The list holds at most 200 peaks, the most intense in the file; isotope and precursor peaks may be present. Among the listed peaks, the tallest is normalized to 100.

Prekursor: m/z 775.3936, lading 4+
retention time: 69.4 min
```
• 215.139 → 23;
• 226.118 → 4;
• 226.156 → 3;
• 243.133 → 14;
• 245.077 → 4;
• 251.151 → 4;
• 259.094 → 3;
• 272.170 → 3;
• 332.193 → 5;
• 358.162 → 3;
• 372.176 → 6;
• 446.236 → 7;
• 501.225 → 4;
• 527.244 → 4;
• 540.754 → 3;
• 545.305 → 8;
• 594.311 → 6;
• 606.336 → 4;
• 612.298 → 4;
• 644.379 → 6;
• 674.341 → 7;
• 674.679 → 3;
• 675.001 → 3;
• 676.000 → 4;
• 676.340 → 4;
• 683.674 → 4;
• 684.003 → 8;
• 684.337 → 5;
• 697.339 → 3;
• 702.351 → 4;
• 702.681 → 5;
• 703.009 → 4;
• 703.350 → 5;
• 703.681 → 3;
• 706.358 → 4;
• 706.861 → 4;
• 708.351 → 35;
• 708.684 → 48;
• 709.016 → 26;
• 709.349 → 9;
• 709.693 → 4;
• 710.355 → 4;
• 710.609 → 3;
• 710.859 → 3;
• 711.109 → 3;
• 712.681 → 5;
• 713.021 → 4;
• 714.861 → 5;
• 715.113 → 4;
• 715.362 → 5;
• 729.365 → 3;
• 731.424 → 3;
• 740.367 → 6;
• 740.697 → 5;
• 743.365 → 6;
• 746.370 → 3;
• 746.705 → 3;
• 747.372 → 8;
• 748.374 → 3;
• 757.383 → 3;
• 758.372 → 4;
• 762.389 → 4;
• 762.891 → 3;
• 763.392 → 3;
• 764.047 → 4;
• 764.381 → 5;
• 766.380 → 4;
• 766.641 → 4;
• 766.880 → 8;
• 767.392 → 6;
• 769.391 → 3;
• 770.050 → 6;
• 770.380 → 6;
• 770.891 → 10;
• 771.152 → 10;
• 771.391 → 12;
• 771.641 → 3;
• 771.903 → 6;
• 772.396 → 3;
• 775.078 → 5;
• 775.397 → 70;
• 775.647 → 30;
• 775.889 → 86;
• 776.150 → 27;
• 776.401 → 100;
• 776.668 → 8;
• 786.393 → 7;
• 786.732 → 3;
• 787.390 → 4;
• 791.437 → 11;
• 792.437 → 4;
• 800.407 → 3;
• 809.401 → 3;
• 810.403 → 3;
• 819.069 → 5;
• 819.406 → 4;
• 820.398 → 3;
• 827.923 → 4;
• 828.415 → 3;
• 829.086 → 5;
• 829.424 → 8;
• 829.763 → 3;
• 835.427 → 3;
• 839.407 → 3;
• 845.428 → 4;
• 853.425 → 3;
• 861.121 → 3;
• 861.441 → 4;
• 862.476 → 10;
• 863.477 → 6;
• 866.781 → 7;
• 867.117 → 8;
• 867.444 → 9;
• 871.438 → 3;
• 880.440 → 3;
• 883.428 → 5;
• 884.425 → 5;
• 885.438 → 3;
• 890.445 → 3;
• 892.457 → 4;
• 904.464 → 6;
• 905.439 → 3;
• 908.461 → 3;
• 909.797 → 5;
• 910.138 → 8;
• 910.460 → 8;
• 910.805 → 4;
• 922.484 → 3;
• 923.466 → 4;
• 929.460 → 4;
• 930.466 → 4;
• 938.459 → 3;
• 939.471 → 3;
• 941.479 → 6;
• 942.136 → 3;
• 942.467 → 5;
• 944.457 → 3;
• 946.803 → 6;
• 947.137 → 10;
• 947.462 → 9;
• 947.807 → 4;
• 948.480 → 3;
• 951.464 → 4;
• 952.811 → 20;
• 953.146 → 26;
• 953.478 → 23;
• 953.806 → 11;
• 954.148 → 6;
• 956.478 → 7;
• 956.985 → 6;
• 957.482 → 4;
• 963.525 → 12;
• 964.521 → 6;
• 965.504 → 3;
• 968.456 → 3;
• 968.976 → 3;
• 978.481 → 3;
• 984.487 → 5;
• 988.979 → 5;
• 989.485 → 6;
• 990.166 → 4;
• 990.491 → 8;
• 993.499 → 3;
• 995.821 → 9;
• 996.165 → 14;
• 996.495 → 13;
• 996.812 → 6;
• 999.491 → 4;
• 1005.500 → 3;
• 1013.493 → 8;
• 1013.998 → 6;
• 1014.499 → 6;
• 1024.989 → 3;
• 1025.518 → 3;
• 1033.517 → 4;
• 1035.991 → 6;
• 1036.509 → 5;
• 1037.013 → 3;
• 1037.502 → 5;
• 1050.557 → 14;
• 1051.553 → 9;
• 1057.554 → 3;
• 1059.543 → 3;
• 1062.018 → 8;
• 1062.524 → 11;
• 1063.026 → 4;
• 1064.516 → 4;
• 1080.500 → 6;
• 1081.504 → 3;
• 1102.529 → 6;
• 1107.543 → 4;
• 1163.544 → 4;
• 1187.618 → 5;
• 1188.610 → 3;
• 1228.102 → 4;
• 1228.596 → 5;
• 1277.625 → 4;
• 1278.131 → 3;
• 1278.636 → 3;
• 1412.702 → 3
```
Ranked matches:
* LEEELKARIEQWEQEHSTAFVVNGQK - high
Share of listed intensity explained: 38%
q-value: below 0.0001
From protein: Protein regulator of cytokinesis 1 (Prc1, Q99K43)
Protein's organism: Mus musculus
Identified fragments: 215.14: a2 | 243.13: b2 | 259.09: internal-EE | 332.19: y3 | 372.18: b3 | 446.24: y4 | 501.23: b4 | 545.31: y5 | 594.31: y11^2 | 606.34: b10^2 | 644.38: y6 | 683.67: b16^3 | 684.00: b16^3 isotope | 684.34: b16^3 2nd isotope | 712.68: b17^3 | 713.02: b17^3 isotope | 714.86: y24^4 | 715.11: y24^4 isotope | 715.36: y24^4 2nd isotope | 746.37: b18^3 | 746.71: b18^3 isotope | 770.05: b19^3 | 770.38: b19^3 isotope | 770.89: precursor-H2O^4 | 775.40: precursor^4 | 775.65: precursor^4 isotope | 786.39: y20^3 | 786.73: y20^3 isotope | 791.44: y7 | 792.44: y7 isotope | 819.07: b20^3 | 819.41: b20^3 isotope | 827.92: b13^2 | 829.09: y21^3 | 829.42: y21^3 isotope | 829.76: y21^3 2nd isotope | 862.48: y8 | 863.48: y8 isotope | 866.78: y22^3 | 867.12: y22^3 isotope | 867.44: y22^3 2nd isotope | 883.43: b14-NH3^2 | 909.80: y23^3 | 910.14: y23^3 isotope | 942.14: b24^3 | 942.47: b24^3 isotope | 944.46: y16^2 | 952.81: y24^3 | 953.15: y24^3 isotope | 953.48: y24^3 2nd isotope | 953.81: y24^3 3rd isotope | 956.48: b15^2 | 956.99: b15^2 isotope | 957.48: b15^2 2nd isotope | 963.53: y9 | 964.52: y9 isotope | 995.82: y25^3 | 1024.99: b16^2 | 1033.52: y10-NH3 | 1050.56: y10 | 1051.55: y10 isotope | 1187.62: y11 | 1228.10: b20^2 | 1228.60: b20^2 isotope | 1277.63: b21^2 | 1278.13: b21^2 isotope | 1278.64: b21^2 2nd isotope | 1412.70: b24^2

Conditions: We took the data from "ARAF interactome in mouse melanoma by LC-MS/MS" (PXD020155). The sample material stems from Mus musculus. The sample: strain: NRAS-mutated mouse melanoma cells; material: cultured melanoma cells; medium: HAM F-12 with 10% fetal bovine serum; extract: anti-ARAF immunoprecipitation, on-bead tryptic digest. Peptides were produced with trypsin as the protease. Instrument: Q Exactive HF-X; fragmentation: HCD.